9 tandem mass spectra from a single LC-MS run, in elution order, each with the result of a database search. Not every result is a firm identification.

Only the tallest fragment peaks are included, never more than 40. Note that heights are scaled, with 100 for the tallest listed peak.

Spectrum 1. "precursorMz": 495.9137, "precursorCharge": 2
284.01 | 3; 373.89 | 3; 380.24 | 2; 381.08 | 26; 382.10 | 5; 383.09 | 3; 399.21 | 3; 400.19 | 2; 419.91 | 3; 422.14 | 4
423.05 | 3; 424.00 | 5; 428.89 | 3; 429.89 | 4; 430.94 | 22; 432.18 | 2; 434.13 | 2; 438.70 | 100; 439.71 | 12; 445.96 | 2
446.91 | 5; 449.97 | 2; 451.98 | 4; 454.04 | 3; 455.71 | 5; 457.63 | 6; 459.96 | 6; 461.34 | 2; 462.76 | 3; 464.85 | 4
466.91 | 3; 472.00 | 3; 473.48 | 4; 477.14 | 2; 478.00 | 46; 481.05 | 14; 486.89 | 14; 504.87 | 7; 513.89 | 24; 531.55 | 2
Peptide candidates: no reliable match

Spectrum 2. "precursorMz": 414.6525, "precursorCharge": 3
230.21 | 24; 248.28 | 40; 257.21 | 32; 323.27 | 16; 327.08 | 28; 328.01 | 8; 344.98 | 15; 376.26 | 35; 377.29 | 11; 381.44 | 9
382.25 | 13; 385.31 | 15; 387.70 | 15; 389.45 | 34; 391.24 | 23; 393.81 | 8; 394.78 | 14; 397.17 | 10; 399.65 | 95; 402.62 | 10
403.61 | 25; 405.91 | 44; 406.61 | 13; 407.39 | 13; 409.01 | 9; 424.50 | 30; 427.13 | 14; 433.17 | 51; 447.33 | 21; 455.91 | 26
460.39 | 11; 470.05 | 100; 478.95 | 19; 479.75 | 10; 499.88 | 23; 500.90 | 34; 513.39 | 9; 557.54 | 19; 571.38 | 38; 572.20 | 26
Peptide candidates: none found

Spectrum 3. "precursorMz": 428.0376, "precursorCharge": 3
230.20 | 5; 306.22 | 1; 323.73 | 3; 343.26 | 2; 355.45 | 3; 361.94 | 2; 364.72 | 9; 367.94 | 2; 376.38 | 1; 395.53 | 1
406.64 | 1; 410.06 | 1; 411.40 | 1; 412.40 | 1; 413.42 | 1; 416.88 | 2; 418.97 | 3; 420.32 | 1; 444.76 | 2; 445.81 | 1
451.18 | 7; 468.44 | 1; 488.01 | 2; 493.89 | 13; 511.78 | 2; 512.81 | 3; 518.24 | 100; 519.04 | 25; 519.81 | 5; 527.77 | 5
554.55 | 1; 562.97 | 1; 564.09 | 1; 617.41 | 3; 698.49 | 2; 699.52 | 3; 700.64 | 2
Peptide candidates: no peptide assigned

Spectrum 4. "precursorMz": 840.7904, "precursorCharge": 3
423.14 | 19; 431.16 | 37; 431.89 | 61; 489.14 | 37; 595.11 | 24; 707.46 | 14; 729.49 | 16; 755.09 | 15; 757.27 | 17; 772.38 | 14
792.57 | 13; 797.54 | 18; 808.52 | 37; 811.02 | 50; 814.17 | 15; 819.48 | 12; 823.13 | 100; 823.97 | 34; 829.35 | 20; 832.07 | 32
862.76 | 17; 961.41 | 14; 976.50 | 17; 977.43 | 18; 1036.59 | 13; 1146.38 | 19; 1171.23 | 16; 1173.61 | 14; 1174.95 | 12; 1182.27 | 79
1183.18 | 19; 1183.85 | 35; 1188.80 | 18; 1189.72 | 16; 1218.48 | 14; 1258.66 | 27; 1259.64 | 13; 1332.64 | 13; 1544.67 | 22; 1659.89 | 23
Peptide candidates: no confident match

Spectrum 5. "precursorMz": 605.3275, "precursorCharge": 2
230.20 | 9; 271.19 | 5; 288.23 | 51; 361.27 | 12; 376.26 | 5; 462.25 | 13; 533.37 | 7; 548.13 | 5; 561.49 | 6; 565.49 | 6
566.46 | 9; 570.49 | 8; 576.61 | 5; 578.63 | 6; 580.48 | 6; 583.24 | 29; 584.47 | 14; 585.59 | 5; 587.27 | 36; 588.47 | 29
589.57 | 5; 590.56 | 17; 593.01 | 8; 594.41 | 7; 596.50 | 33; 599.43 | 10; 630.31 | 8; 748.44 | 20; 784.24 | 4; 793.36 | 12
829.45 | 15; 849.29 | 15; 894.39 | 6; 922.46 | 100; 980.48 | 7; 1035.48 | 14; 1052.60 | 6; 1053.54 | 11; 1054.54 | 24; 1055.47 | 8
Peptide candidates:
1) (+229.16)-MTPAYEIR (0.85)
2) anything else (0.15)
Intensity explained: 49% | Source protein: ATP-dependent RNA helicase A (Dhx9, O70133) | Position in protein: 17-24 | Protein's organism: Mus musculus | Stretches of unproven order: P3-A4
Ion assignments:
b6	922.46
y2	288.23
p-H2O++	596.50
y6	748.44
y7	849.29
b7	1035.48
b2	462.25
b5	793.36
b1	361.27
b4	630.31
a6	894.39
y2-NH3	271.19

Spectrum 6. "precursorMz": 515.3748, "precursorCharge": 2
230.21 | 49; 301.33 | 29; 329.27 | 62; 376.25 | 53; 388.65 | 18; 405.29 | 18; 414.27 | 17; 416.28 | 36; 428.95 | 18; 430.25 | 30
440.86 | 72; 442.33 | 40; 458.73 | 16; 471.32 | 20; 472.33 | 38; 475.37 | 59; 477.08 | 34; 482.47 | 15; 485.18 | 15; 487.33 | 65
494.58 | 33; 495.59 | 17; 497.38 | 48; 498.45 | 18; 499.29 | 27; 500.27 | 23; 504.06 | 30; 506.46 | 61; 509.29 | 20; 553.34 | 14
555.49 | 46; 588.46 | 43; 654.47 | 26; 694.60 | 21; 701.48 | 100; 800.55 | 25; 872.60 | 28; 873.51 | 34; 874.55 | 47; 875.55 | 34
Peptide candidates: unidentified

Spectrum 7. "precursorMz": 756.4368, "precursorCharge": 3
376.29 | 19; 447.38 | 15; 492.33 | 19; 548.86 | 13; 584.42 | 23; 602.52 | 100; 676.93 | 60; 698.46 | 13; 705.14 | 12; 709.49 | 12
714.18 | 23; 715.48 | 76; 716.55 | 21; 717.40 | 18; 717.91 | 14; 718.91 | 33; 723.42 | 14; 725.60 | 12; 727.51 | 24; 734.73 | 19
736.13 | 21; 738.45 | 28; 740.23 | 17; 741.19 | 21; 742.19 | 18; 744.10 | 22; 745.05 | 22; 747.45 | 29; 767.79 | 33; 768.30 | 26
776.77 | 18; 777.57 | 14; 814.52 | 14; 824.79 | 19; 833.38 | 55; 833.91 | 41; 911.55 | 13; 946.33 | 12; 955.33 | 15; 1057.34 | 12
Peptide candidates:
1) (+229.16)-VPAATGDAALANATVIPEK(+229.16) (0.90)
Intensity explained: 46% | Source protein: Zinc finger protein 292 (Zfp292, Q9Z2U2) | Position in protein: 2002-2020 | Protein's organism: Mus musculus | Stretches of unproven order: V1-D7, A11-A13, P17-E18
Ion assignments:
y3	602.52
y4	715.48
b13++	676.93
b16++	833.38
b14++	727.51
b11++ or y3-H2O	584.42
y12++	714.18
y4 iso1	716.55
y1	376.29
b9++	492.33
y5	814.52
b10++	548.86
y4-NH3 or a6	698.46

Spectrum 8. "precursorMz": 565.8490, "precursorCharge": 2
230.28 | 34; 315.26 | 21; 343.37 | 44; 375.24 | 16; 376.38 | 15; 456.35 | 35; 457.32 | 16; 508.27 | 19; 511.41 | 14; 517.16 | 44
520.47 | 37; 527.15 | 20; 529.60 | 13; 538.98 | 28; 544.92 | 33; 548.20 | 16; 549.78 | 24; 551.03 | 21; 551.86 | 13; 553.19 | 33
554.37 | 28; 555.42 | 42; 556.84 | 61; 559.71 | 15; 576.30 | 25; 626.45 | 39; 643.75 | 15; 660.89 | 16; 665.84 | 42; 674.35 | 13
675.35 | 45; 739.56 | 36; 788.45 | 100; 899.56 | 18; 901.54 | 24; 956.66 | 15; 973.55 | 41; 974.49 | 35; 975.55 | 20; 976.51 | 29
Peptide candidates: no reliable match

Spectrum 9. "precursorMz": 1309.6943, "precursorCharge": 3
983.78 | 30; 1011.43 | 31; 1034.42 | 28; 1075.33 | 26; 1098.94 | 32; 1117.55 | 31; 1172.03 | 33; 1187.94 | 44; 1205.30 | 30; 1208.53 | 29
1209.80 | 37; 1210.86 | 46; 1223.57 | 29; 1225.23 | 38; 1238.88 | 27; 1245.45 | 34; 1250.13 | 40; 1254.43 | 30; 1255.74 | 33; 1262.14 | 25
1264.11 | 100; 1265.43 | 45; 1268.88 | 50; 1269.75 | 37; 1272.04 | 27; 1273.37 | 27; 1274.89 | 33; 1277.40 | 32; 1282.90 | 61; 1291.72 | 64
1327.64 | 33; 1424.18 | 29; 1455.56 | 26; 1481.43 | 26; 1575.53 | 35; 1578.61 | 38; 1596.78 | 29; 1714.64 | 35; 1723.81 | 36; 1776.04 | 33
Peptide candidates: none found

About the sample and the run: In terms of species, the sample is from Mus musculus. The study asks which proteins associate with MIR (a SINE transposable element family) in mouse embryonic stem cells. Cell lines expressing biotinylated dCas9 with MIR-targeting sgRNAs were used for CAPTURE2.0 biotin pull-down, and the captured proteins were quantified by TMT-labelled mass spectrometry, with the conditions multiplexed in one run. The sample: strain: embryonic stem cells; material: cells; extract: CAPTURE2.0 biotin pull-down (biotinylated dCas9 with MIR-targeting sgRNAs). Enzyme used for proteolysis: trypsin. Acquisition details: instrument Orbitrap Eclipse, fragmentation CID. Low-resolution MS/MS; allow 0.5 m/z on fragment masses.